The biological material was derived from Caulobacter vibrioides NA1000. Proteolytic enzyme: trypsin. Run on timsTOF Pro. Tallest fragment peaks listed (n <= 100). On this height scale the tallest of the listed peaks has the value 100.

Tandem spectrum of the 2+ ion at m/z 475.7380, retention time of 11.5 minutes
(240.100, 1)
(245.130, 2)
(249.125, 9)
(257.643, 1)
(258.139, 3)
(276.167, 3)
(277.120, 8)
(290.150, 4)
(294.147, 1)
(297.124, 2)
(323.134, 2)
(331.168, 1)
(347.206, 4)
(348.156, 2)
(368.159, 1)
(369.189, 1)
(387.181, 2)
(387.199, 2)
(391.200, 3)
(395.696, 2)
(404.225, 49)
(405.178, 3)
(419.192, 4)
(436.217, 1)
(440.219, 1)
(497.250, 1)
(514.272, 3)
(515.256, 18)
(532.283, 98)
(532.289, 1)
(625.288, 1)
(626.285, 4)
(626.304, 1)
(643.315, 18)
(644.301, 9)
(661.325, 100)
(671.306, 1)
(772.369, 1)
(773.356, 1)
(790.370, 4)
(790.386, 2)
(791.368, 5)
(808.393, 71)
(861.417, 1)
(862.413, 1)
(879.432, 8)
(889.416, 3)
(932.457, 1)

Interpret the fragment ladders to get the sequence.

Converting the precursor at m/z 475.7380 (2+) to neutral mass gives 949.461 Da.

y series (read from the C-terminus; start 19.018, water plus a proton):
y2 276.167: +257.149 = a mass that would fit E + K, or R + T
y3 347.206: +71.039 = A
y4 404.225: +57.019 = G
y5 532.283: +128.058 = Q
y6 661.325: +129.042 = E
y7 808.393: +147.068 = F
y8 879.432: +71.039 = A
From the last y ion up to MH+: 71.04 = A

Here is the b series, read from the N-terminus and starting from a proton (1.007):
b ion 290.150: +289.143 = residues left unassigned
b ion 419.192: +129.042 = E

From these steps alone: AAFEQGA{257.149}.

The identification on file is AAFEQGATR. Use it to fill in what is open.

257.149 Da is TR, whose residues add up to 257.149.
Total: 949.462 Da calculated, 949.461 Da from the precursor.

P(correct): 0.99
Ions assigned: 661.325 y6; 532.283 y5; 808.393 y7; 404.225 y4; 643.315 y6-H2O; 515.256 y5-NH3; 644.301 y6-NH3; 249.125 FE-CO internal; 277.120 FE internal; 879.432 y8; 791.368 y7-NH3; 290.150 b3; 347.206 y3; 419.192 b4; 276.167 y2; 514.272 y5-H2O; 405.178 FEQ internal; 391.200 a4; 395.696 y7-H2O 2+; 348.156 AFE internal; 387.199 y4-NH3; 790.386 y7-H2O; 862.413 y8-NH3; 440.219 y8 2+; 331.168 y6 2+; 257.643 y5-H2O 2+; 861.417 y8-H2O